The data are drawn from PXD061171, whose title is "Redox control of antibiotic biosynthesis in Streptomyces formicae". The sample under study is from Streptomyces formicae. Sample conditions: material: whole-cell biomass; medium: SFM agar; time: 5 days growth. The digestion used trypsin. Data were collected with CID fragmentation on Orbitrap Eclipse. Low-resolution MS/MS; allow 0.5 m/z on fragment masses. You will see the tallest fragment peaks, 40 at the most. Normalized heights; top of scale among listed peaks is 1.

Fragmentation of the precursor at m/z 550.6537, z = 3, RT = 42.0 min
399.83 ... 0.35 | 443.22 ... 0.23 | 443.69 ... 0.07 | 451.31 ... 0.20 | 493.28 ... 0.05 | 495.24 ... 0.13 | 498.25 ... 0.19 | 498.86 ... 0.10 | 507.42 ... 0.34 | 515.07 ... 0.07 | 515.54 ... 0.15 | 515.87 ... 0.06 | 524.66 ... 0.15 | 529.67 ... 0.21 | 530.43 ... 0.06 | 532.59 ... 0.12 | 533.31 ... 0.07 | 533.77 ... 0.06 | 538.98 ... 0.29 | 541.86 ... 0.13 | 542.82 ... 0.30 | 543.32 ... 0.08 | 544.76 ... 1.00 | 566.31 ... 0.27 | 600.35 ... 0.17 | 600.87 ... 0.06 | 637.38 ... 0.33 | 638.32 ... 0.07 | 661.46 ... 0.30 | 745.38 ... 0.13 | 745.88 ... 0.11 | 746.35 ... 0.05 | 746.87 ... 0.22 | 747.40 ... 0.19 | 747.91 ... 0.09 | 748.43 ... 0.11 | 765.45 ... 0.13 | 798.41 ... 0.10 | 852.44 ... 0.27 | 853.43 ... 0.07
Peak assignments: 544.76 = prec-H2O+++, 399.83 = b(5)++, 507.42 = b(7)++, 637.38 = y(3), 542.82 = b(8)++ or y(7)-H2O++, 661.46 = b(4), 852.44 = y(5), 566.31 = y(2), 443.22 = b(6)++, 451.31 = y(1), 747.40 = y(4)-H2O, 498.25 = b(7)-H2O++, 600.35 = b(9)++, 495.24 = y(6)++, 765.45 = y(4), 798.41 = b(5), 853.43 = y(5) 13C, 638.32 = y(3) 13C
Putative peptide: [TMTpro]-AATLHSQADK[TMTpro]
Reliability: very strong, 99%
Modifications: a TMTpro tag on the N-terminus and a TMTpro tag on K10 | Elemental formula: C59[13C]14H122N16[15N]4O22 | Calculated monoisotopic mass: 1648.9394 Da | Matched intensity: 66% | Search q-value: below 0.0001 | From protein: ABC transporter ATP-binding protein (KY5_1757c, A0A291Q5L1) | Location: 267-276 | Order taken from the database: A1-L4